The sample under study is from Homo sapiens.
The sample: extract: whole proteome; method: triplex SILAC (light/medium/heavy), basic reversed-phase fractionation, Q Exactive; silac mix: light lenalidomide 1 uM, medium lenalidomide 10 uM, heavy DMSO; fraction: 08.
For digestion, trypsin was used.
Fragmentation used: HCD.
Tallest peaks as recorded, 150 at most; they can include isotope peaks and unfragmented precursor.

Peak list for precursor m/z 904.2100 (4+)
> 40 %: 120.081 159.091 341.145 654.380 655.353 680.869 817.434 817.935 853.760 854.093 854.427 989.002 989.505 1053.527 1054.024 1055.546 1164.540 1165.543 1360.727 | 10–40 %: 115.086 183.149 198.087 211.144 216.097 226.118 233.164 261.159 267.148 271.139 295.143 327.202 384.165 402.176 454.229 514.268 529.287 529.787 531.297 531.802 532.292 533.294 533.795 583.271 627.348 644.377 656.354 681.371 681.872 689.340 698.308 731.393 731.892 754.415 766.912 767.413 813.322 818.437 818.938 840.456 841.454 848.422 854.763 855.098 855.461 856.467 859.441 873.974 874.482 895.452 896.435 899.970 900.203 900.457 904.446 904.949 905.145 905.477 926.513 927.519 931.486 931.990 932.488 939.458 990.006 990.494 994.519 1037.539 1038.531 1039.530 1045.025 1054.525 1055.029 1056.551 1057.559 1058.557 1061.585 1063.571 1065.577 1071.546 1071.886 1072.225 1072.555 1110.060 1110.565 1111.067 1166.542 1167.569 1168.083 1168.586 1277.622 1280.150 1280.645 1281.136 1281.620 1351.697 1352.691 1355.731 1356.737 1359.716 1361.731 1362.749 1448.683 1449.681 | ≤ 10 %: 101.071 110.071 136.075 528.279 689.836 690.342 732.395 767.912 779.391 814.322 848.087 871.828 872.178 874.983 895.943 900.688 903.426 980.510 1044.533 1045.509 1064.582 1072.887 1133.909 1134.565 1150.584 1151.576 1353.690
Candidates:
1) QSWPTKIDVPQDLEDDLTATPLSHATVPQSPAR, 0.99
Modified residues: none | Molecular formula: C158H249N43O54 | Theoretical neutral mass: 3612.8060 Da | Matched intensity: 63% | Cleavages seen: 19 of 32 | Taxon: Homo sapiens
Fragment matches:
a1+: 101.071
H immonium: 110.071
W immonium: 159.091
internal PL-CO: 183.149
b2-H2O+: 198.087
internal PL: 211.144
b2+: 216.097
internal PQ: 226.118
y5-NH3++: 271.139
internal PTK: 327.202
internal PQD: 341.145
b3-H2O+: 384.165
b3+: 402.176
internal PQDL: 454.229
b9++: 528.279
y10++: 532.292
internal PQDLE: 583.271
internal PTKIDV: 654.380
y6+: 655.353
y6+ 13C: 656.354
y13++: 680.869
y13++ 13C: 681.371
y13++ 13C2: 681.872
b12-H2O++: 689.340
b12-H2O++ 13C: 689.836
b12-H2O++ 13C2: 690.342
y14++: 731.393
y14++ 13C: 731.892
y14++ 13C2: 732.395
y7+: 754.415
y15++: 766.912
y15++ 13C: 767.413
y15++ 13C2: 767.912
y16++: 817.434
y16++ 13C: 817.935
y16++ 13C2: 818.437
y16++ 13C3: 818.938
y24+++: 853.760
y24+++ 13C: 854.093
y24+++ 13C2: 854.427
y24+++ 13C3: 854.763
y8+: 855.461
y8+ 13C: 856.467
y17++: 873.974
y17++ 13C: 874.482
y17++ 13C2: 874.983
y9+: 926.513
y9+ 13C: 927.519
y18++: 931.486
y18++ 13C: 931.990
y18++ 13C2: 932.488
b8-NH3+: 939.458
y19++: 989.002
y19++ 13C: 989.505
y19++ 13C2: 990.006
b9-H2O+: 1037.539
b9-NH3+: 1038.531
b9-NH3+ 13C: 1039.530
y20-H2O++: 1044.533
y20++: 1053.527
y20++ 13C: 1054.024
y20++ 13C2: 1054.525
y20++ 13C3: 1055.029
b9+: 1055.546
b9+ 13C: 1056.551
b9+ 13C2: 1057.559
b9+ 13C3: 1058.557
y10+: 1063.571
y10+ 13C: 1064.582
y30+++: 1071.546
y30+++ 13C: 1071.886
y30+++ 13C2: 1072.225
y30+++ 13C3: 1072.555
y21++: 1110.060
y21++ 13C: 1110.565
y21++ 13C2: 1111.067
y11+: 1150.584
y22++: 1167.569
y24++: 1280.150
b11+: 1280.645
y13+: 1360.727
y13+ 13C: 1361.731